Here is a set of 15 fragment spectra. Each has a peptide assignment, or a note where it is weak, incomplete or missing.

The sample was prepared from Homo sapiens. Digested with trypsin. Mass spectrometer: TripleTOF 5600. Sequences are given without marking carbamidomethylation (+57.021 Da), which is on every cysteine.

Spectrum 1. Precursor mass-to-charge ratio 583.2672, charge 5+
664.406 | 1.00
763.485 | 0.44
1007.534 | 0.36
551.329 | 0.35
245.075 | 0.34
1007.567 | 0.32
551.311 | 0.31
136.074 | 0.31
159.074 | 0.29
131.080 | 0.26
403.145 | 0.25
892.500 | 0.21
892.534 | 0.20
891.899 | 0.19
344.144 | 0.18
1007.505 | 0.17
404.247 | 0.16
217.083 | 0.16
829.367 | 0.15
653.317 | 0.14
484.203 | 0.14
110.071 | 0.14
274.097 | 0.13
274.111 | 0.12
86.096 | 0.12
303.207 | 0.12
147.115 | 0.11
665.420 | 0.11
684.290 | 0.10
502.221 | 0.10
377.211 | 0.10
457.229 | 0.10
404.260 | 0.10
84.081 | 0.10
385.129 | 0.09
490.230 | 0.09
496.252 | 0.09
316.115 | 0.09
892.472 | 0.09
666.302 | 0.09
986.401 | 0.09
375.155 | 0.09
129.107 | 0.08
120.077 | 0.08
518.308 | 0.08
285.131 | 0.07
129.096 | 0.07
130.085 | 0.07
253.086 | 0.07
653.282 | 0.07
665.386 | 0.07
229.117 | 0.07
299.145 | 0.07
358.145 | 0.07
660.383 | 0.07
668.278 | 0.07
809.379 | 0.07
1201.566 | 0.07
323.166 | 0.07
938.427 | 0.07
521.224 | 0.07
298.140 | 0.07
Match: unassigned

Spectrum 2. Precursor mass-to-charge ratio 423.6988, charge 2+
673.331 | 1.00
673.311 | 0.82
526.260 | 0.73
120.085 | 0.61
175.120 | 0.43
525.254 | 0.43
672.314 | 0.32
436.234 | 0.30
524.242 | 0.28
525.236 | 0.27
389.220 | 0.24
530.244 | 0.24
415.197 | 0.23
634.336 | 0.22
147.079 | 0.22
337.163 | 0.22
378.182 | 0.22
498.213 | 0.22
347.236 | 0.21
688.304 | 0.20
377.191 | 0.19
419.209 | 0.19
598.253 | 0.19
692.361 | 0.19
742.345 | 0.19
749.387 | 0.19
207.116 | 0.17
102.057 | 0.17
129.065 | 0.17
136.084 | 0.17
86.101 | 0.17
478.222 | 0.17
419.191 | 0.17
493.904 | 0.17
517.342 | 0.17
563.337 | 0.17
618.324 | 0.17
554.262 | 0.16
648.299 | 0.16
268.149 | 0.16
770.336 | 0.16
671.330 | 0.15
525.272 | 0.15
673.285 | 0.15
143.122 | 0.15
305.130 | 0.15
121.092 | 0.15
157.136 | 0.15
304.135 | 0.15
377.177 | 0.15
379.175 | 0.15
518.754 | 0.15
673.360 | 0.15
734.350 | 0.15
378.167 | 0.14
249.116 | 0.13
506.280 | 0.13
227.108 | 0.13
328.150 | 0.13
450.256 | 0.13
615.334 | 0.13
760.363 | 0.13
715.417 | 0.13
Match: no confident match

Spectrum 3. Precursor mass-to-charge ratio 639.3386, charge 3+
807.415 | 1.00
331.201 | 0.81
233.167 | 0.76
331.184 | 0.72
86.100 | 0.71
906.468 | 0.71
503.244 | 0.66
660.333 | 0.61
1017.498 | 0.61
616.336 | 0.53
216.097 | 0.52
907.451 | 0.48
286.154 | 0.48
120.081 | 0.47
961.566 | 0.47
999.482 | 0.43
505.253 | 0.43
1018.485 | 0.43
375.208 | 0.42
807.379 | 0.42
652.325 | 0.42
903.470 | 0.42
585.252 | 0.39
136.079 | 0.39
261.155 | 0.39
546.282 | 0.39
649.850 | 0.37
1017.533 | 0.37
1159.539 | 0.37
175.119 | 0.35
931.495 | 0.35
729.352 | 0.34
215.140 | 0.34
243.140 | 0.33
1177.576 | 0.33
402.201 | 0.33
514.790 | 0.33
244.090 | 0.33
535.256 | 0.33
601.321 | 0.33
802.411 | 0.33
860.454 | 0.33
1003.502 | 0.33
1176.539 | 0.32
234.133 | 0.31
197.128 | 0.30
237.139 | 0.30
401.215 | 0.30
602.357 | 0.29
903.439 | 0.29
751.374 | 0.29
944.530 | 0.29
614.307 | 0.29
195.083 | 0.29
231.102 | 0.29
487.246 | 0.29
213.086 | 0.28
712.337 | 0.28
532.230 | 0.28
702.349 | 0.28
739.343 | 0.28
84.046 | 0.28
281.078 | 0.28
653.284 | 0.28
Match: no reliable match

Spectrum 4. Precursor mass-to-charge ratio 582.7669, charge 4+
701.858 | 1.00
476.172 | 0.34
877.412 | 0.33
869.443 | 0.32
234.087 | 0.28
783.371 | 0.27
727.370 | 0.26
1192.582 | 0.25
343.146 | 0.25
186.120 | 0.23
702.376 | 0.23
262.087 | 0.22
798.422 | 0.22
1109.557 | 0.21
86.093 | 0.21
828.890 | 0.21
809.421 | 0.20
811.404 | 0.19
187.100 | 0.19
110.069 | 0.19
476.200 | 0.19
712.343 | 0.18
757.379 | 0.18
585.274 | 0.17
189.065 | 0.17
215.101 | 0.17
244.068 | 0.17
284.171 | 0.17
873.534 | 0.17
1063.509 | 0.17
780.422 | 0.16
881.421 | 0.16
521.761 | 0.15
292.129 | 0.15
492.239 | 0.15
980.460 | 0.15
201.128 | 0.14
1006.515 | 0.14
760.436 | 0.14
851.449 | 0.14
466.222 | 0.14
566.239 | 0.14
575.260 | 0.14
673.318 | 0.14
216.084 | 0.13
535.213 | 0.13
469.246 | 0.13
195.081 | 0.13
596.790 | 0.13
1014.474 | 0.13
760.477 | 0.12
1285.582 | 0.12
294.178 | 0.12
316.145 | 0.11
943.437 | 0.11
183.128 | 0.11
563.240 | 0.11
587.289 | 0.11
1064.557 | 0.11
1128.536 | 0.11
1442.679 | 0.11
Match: CTVDVPEDLREACANENAHK (60%)
Ion assignments: y2 at 284.171, y4 at 469.246, y6 at 712.343, y7 at 783.371, y14 2+ at 828.890, y15 2+ at 877.412, y15 3+ at 585.274, b2 at 262.087, b4 at 476.172, b5 at 575.260, y10-H2O 2+ at 563.240, b3-H2O at 343.146, a2 at 234.087, imm H at 110.069

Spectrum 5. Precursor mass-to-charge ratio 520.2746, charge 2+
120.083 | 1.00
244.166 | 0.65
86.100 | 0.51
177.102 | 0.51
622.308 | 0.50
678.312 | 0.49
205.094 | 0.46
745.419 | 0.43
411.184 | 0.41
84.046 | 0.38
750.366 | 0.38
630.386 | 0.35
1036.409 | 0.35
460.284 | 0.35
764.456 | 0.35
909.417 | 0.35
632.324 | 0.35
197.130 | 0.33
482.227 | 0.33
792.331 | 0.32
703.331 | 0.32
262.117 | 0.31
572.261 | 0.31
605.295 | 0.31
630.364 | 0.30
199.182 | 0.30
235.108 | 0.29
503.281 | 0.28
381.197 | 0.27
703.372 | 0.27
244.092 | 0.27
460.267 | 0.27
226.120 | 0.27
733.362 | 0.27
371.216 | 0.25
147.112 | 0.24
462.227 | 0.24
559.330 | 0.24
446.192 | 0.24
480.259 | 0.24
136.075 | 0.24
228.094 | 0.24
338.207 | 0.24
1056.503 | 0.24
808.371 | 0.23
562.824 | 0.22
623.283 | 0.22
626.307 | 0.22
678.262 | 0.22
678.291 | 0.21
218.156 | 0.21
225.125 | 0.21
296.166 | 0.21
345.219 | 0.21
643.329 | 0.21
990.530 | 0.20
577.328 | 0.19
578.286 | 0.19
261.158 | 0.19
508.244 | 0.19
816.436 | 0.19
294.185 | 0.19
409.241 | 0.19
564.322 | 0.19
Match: none found

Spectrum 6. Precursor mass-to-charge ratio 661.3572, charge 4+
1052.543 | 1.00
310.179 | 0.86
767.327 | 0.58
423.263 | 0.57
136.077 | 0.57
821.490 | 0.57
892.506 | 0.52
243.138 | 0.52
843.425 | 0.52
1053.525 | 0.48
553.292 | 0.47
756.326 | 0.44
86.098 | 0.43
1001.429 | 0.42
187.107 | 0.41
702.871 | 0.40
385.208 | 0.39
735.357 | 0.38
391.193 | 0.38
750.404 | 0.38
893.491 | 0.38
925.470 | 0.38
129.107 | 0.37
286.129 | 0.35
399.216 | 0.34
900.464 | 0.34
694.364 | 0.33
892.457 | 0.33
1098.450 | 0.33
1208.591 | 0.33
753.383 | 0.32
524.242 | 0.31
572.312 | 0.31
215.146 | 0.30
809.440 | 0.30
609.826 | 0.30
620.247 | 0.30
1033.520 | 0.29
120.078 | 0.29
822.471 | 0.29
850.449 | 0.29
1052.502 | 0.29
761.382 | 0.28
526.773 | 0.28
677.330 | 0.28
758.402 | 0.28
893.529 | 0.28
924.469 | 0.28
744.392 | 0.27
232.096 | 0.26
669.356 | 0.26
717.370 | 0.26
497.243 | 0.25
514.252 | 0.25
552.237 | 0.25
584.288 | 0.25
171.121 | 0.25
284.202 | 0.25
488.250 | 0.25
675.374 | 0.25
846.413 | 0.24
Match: not identified

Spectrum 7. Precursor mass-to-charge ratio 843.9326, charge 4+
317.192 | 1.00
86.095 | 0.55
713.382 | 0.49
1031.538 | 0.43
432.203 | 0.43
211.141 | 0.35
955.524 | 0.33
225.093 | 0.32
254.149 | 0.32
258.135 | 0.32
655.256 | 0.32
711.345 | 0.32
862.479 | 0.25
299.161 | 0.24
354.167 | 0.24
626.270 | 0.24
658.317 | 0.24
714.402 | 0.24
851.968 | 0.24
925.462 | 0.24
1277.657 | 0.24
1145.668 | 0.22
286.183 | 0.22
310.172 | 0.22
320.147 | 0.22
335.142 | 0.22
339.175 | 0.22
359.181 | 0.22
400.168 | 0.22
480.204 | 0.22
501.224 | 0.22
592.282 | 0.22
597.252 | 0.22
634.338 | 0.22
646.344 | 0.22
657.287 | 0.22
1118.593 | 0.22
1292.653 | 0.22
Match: no reliable match

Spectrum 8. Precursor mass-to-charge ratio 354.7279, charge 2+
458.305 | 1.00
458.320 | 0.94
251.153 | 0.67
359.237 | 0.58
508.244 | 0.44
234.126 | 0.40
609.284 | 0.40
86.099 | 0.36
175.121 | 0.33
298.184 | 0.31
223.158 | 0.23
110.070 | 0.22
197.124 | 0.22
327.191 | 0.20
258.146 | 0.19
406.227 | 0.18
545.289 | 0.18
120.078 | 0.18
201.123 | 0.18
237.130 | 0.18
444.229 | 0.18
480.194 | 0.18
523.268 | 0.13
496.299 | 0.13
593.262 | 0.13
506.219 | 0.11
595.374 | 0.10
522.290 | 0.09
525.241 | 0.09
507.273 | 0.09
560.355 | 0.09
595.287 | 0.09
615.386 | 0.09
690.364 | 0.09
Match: no confident match

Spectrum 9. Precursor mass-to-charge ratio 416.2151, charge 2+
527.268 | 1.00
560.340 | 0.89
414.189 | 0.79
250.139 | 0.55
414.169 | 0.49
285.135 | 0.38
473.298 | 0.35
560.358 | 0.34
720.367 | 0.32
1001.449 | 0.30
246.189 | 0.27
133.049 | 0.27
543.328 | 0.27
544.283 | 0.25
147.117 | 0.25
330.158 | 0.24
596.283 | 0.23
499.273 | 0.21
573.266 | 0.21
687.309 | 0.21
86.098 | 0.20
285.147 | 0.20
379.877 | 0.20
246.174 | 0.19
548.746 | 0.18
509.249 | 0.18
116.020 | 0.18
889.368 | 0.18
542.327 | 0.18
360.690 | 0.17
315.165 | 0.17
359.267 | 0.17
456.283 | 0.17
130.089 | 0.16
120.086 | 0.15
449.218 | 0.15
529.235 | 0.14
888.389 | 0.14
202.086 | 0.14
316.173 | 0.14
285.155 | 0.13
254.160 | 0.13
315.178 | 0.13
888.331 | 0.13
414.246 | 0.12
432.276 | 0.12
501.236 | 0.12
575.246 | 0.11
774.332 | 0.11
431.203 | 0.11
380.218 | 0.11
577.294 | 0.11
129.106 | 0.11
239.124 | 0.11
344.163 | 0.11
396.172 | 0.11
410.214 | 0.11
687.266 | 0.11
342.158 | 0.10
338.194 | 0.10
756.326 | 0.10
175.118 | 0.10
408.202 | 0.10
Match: unidentified

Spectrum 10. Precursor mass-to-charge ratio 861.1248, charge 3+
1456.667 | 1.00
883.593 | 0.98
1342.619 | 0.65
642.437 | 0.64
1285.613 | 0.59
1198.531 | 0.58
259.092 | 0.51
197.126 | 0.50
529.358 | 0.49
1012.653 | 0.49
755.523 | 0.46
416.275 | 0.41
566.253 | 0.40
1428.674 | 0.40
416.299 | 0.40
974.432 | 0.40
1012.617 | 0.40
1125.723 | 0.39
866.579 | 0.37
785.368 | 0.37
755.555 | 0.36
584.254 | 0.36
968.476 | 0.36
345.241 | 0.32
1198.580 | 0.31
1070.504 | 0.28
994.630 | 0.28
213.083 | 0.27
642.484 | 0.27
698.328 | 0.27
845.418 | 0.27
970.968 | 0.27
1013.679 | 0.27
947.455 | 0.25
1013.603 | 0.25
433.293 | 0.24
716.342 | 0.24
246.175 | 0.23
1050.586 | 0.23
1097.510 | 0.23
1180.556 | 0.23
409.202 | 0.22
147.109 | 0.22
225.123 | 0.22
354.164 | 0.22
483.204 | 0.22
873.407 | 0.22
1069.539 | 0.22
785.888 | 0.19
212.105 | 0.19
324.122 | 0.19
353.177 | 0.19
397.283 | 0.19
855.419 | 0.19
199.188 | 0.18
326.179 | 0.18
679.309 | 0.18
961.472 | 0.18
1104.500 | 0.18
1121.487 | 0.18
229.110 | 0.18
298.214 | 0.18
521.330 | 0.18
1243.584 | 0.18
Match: none found

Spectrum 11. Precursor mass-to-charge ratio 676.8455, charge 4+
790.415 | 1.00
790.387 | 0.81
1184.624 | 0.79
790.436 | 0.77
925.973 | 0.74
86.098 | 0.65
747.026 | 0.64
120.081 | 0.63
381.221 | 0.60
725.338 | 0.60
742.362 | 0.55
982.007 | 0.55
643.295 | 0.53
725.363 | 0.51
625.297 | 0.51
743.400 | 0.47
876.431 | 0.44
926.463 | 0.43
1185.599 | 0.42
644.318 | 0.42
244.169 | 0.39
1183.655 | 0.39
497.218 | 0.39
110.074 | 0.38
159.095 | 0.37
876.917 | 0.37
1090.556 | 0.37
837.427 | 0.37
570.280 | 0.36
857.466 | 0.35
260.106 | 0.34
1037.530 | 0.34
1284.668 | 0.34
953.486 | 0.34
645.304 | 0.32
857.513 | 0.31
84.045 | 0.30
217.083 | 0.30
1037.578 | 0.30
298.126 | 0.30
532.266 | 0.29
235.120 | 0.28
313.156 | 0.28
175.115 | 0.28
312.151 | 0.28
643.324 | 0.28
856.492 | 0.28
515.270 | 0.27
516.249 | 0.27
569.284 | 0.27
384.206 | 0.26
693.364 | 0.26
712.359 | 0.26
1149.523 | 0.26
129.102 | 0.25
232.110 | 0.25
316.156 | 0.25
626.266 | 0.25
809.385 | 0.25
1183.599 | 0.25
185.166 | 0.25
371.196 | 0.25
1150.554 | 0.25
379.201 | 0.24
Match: unassigned

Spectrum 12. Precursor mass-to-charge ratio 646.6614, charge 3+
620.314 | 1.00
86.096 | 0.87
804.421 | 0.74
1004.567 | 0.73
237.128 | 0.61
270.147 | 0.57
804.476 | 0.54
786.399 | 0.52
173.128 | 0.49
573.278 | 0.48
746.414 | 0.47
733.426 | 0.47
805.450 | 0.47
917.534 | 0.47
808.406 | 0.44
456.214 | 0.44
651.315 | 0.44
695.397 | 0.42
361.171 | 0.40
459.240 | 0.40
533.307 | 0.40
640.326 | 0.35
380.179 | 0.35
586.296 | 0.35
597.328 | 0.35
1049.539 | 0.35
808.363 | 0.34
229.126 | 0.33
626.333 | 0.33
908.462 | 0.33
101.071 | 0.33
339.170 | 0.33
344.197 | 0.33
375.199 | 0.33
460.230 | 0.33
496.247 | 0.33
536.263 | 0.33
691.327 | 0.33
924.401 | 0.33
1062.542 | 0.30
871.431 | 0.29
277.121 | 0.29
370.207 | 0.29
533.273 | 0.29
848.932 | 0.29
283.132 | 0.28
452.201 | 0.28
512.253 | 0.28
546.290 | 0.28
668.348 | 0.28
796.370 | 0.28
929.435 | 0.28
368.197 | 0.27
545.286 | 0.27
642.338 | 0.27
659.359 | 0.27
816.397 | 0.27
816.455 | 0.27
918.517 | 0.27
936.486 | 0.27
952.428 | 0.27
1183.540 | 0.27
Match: unidentified

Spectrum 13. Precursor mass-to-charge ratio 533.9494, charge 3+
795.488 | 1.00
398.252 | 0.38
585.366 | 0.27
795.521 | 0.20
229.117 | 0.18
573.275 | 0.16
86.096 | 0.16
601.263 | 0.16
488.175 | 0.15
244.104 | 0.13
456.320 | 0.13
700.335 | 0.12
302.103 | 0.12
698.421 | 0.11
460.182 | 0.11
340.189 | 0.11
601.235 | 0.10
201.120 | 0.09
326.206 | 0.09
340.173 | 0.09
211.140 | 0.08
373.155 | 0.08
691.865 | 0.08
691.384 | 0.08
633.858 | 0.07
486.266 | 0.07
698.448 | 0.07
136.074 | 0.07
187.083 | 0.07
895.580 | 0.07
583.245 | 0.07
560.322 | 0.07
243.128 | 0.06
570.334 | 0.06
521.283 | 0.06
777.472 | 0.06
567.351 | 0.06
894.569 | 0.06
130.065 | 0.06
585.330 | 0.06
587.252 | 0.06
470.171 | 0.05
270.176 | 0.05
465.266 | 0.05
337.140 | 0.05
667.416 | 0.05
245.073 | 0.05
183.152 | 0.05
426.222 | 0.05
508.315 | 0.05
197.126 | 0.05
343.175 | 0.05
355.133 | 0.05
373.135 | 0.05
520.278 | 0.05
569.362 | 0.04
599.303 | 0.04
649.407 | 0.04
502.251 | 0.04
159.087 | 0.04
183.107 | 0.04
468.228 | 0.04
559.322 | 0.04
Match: unknown

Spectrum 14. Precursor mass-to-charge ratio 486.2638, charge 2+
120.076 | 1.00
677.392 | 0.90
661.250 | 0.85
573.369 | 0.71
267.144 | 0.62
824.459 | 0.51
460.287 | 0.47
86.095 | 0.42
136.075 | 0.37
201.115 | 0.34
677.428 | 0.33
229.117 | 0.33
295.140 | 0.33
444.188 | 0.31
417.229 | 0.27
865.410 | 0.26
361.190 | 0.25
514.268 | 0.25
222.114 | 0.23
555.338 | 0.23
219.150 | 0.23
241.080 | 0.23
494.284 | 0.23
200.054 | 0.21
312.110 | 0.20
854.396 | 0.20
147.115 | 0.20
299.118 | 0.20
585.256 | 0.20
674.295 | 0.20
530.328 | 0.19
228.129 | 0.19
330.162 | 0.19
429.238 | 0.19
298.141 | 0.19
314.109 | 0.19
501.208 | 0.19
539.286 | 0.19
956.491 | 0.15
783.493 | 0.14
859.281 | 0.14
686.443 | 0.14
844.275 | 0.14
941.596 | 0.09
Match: FFFNLGVK (60%)
Ion assignments: y1 at 147.115, y5 at 530.328, y6 at 677.392, y7 at 824.459, b2 at 295.140, a2 at 267.144, imm L/I at 86.095

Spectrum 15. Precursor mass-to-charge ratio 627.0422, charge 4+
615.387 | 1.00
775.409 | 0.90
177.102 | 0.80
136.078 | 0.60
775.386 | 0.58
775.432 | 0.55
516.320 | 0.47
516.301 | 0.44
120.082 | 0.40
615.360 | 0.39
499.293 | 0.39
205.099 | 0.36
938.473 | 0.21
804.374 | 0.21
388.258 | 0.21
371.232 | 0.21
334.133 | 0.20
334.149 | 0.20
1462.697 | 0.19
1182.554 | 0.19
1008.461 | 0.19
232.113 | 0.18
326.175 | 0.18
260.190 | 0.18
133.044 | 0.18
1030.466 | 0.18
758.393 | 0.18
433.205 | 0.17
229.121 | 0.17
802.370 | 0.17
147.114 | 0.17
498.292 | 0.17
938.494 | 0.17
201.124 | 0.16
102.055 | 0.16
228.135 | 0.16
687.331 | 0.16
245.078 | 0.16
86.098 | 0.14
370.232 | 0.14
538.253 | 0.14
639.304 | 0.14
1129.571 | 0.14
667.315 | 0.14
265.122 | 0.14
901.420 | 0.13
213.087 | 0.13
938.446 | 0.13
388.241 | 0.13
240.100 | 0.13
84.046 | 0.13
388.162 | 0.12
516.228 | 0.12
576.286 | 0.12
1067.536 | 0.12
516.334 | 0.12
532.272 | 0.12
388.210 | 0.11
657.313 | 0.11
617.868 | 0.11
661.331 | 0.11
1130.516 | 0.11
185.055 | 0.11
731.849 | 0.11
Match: no reliable match